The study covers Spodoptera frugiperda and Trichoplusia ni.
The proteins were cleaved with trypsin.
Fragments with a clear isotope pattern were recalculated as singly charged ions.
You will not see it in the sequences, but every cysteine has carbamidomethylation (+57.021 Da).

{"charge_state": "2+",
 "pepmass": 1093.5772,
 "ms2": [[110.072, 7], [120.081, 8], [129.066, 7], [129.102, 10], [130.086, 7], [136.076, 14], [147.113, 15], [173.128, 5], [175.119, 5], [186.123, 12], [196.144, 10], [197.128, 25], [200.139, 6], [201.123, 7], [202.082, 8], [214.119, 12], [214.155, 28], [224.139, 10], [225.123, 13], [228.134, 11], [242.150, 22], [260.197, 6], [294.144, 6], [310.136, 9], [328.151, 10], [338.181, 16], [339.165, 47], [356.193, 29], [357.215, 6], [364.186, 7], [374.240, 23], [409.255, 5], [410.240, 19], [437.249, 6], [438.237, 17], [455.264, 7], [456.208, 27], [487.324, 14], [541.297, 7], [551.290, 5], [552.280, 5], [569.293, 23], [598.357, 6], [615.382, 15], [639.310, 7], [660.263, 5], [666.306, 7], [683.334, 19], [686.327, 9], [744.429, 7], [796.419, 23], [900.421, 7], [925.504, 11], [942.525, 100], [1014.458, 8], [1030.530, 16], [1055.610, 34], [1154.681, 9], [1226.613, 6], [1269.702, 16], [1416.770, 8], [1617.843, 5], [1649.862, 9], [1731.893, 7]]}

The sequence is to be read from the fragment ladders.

Precursor at m/z 1093.5772 and 2+, hence neutral mass 2185.140 Da.

y ladder, starting at 19.018 for water plus a proton, read from the C-terminus:
y1 147.113: +128.095 = K
y2 260.197: +113.084 = L/I
y3 374.240: +114.043 = N
y4 487.324: +113.084 = L/I
y5 615.382: +128.058 = Q
y6 744.429: +129.047 = E
y8 942.525: +198.096 = a mass that would fit P + T
y9 1055.610: +113.085 = L/I
y10 1154.681: +99.071 = V
y11 1269.702: +115.021 = D
y12 1416.770: +147.068 = F
y14 1617.843: +201.073 = a mass that would fit N + S
y15 1731.893: +114.050 = N
Taking the last y ion from MH+ leaves 454.25 = unidentified residues

b series, read from the N-terminus, beginning at a proton (1.007):
b2 242.150: +241.143 = a mass that would fit L/I + Q
b3 356.193: +114.043 = N
b4 455.264: +99.071 = V

Combined: {241.143}NVN{201.073}FDVL{198.096}EQLNLK. These steps give only the mass of each gap. Leu and Ile weigh the same, so both are written L.

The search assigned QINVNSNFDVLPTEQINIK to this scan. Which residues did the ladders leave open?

QI accounts for the 241.143 gap (calc. 241.143).
SN accounts for the 201.073 gap (calc. 201.075).
PT accounts for the 198.096 gap (calc. 198.100).
The peptide's calculated mass is 2185.138 Da.

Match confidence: 99%
Peak annotations: 120.081 [Imm-F], 129.102 [y1-H2O], 130.086 [y1-NH3], 147.113 [y1], 186.123 [int NV-CO], 200.139 [int IN-CO], 202.082 [int NS], 214.119 [int NV], 214.155 [a2], 224.139 [b2-H2O], 225.123 [b2-NH3], 228.134 [int IN], 242.150 [b2], 260.197 [y2], 328.151 [int PTE], 338.181 [b3-H2O], 339.165 [b3-NH3], 356.193 [b3], 357.215 [y3-NH3], 374.240 [y3], 437.249 [b4-H2O], 438.237 [b4-NH3], 455.264 [b4], 456.208 [int PTEQ], 487.324 [y4], 551.290 [b5-H2O], 552.280 [b5-NH3], 569.293 [int PTEQI], 598.357 [y5-NH3], 615.382 [y5], 639.310 [b6-NH3], 683.334 [int PTEQIN], 744.429 [y6], 900.421 [b8-NH3], 925.504 [y8-NH3], 942.525 [y8], 1014.458 [b9-H2O], 1055.610 [y9], 1154.681 [y10], 1226.613 [b11-H2O], 1269.702 [y11], 1416.770 [y12], 1617.843 [y14], 1731.893 [y15]